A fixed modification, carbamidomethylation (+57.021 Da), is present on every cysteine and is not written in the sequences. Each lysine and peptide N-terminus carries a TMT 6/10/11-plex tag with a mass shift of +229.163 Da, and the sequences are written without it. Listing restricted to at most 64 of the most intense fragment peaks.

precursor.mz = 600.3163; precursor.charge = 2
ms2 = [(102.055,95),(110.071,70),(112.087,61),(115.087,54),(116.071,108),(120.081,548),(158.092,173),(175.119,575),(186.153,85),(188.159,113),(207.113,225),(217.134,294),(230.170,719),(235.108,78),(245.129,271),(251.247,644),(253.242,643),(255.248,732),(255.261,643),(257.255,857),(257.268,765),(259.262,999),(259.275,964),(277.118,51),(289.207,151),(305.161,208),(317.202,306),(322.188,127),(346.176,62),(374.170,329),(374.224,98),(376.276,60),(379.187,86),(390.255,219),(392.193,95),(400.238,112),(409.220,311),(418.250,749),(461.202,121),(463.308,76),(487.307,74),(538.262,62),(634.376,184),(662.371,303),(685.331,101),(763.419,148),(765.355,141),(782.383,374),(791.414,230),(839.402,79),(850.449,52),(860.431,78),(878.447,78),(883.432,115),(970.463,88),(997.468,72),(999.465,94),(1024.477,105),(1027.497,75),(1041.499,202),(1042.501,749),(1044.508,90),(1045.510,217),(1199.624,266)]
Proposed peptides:
1) STPFESFR: 0.99
PTMs: only the fixed ones | Elemental formula: C52[13C]4H83N12[15N]O16 | Calculated monoisotopic mass: 1198.6185 Da | Error: -0.4 ppm | Explained intensity: 43% | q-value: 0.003 | Measured neutral mass: 1198.618 Da | Termini: one end was not made by the enzyme
Peak annotations: [(102.055, "immonium E"), (112.087, "immonium R-NH3"), (120.081, "immonium F"), (158.092, "y(1)-NH3"), (175.119, "y(1)"), (230.170, "intact tag"), (289.207, "a(1)"), (305.161, "y(2)-NH3"), (317.202, "b(1)"), (322.188, "y(2)"), (346.176, "int. TPF"), (374.170, "int. PFE"), (390.255, "a(2)"), (392.193, "y(3)-NH3"), (400.238, "b(2)-H2O"), (409.220, "y(3)"), (418.250, "b(2)"), (461.202, "int. PFES"), (487.307, "a(3)"), (538.262, "y(4)"), (634.376, "a(4)"), (662.371, "b(4)"), (685.331, "y(5)"), (763.419, "a(5)"), (765.355, "y(6)-NH3"), (782.383, "y(6)"), (791.414, "b(5)"), (850.449, "a(6)"), (860.431, "b(6)-H2O"), (878.447, "b(6)"), (883.432, "y(7)"), (1199.624, "p")]

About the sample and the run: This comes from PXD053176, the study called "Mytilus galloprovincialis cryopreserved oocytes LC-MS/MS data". The sample comes from Mytilus galloprovincialis. Recorded for this sample: material: oocytes; multiplexed conditions: seawater control, DMSO 1.5 M, ethylene glycol 1.5 M, each cryoprotectant with flash freezing or monitored slow freezing; fraction: 5. Enzymatic digestion was performed using trypsin. Which instrument? LTQ Orbitrap Elite.